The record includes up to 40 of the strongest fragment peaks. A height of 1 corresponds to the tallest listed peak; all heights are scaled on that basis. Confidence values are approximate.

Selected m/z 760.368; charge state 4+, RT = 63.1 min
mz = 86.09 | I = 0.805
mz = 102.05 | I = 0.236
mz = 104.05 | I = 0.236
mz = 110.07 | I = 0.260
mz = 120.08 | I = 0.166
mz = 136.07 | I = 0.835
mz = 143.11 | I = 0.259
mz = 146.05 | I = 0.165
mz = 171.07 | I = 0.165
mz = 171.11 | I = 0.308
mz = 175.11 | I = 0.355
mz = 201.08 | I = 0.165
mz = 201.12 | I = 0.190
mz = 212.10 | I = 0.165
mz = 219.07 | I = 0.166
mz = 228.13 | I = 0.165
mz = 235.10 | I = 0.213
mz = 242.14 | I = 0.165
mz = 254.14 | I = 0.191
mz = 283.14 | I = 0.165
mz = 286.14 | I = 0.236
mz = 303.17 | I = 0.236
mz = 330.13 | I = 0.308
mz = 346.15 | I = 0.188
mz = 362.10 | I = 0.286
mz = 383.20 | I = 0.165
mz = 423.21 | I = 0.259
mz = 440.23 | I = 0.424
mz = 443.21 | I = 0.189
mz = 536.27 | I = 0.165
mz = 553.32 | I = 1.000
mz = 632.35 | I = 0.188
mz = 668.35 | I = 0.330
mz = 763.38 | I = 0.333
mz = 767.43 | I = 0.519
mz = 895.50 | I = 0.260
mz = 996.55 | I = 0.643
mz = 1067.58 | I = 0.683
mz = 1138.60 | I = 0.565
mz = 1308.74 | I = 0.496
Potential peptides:
#1 IVDDMFDTMYAEEGIGLAATQVDIHQR	probable, 90%
PTMs: none
Molecular formula: C131H204N34O45S2
Calculated mass: 3037.4161 Da
Matched intensity: 62%
Bonds covered: 12 of 26
Observed mass: 3037.443 Da
Order not fixed by the main ion series: I1-D4, M5-I15, G16-L17
Assigned peaks: y1 (175.11) | y2 (303.17) | y3 (440.23) | y4 (553.32) | y5 (668.35) | y6 (767.43) | y7 (895.50) | y8 (996.55) | y9 (1067.58) | y10 (1138.60) | y12 (1308.74) | b4 (443.21) | y2-NH3 (286.14) | y3-NH3 (423.21) | y3-NH3 2+ (212.10) | a1 (86.09) | int AE (201.08) | int VDD (330.13) | int DDM (362.10)

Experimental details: Phosphoproteomic-style LC-MS/MS runs of what is probably Klebsiella pneumoniae, with peptides enriched by hydroxy acid-modified metal oxide chromatography (HAMMOC). Runs include enriched samples, a precipitate fraction and a magA-labelled sample set, each in duplicate. The protease used was trypsin.